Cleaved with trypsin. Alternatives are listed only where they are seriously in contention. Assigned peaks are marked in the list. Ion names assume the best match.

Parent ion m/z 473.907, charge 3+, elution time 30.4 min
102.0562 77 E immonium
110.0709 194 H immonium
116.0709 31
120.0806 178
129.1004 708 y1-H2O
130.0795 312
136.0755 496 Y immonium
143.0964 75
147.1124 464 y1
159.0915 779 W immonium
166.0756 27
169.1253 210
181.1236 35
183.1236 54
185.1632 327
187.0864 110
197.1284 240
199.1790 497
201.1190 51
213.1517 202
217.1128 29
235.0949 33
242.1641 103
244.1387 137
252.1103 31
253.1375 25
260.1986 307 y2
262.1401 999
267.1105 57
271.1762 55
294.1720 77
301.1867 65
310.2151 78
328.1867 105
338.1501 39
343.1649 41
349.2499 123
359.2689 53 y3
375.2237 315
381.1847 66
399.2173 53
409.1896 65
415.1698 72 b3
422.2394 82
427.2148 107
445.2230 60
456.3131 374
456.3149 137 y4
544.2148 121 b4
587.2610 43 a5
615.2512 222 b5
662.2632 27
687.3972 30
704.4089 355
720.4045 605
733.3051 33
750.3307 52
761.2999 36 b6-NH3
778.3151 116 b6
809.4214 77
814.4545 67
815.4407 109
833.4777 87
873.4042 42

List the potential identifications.
YNHEAYWPVLK - 0.99